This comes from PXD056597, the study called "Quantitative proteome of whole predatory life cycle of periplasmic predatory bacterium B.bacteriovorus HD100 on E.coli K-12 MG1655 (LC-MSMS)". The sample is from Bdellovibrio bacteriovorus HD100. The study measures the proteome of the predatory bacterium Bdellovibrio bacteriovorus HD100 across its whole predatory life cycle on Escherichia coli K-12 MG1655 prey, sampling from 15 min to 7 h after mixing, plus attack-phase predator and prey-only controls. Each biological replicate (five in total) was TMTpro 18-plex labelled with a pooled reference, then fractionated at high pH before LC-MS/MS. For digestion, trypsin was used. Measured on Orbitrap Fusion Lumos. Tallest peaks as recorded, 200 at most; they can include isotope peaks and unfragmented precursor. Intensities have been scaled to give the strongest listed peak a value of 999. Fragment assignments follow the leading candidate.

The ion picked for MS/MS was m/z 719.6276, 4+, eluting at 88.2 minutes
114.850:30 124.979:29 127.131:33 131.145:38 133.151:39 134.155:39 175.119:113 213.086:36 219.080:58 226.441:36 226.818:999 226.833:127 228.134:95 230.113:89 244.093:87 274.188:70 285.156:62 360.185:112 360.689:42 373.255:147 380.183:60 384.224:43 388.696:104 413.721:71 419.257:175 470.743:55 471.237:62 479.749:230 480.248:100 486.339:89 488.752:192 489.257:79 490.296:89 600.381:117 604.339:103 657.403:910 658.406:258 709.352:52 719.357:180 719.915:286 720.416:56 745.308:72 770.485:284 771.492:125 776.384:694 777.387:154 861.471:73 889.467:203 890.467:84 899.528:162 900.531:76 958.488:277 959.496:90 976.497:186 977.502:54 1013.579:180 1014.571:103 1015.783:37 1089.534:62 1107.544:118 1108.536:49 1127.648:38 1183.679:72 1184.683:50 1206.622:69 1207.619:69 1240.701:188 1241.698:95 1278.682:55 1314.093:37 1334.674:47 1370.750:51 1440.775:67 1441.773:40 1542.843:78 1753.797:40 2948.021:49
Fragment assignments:
| m/z | ion |
|---|---|
| 175.119 | y1 +R |
| 274.188 | y2 +V |
| 373.255 | y3 +V |
| 486.339 | y4 +I |
| 600.381 | y5 +N |
| 657.403 | y6 +G |
| 770.485 | y7 +I |
| 899.528 | y8 +E |
| 1013.579 | y9 +N |
| 1183.679 | y11 +GL |
| 1240.701 | y12 +G |
| 1440.775 | y14 +AE |
| 419.257 | b1 +(+304.21)-N |
| 490.296 | b2 +A |
| 604.339 | b3 +N |
| 776.384 | b5 +DG |
| 889.467 | b6 +I |
| 976.497 | b7 +S |
| 1107.544 | b8 +M |
| 1206.622 | b9 +V |
| 1334.674 | b10 +Q |
| 958.488 | b7-H2O |
| 1089.534 | b8-H2O |
| 861.471 | a6 |
| 219.080 | internal SM |
| 228.134 | internal VQ |
| 230.113 | internal QT |
| 244.093 | internal NE |
| 285.156 | internal GLN |
| 384.224 | internal GNIV |
| 127.131 | tag reporter |
| 131.145 | tag reporter |
| 133.151 | tag reporter |
| 134.155 | tag reporter |
| 658.406 | y6 isotope |
| 771.492 | y7 isotope |
| 777.387 | b5 isotope |
| 890.467 | b6 isotope |
| 900.531 | y8 isotope |
| 959.496 | b7-H2O isotope |
| 977.502 | b7 isotope |
| 1184.683 | y11 isotope |
| 1207.619 | b9 isotope |
| 1241.698 | y12 isotope |
| 1441.773 | y14 isotope |
Best candidate: (+304.21)-NANDGISMVQTAEGGLNEIGNIVVR (99%)
PTMs: a TMTpro tag on the N-terminus; Calculated monoisotopic mass: 2874.4830 Da; Precursor error: -0.6 ppm; Intensity explained: 63%; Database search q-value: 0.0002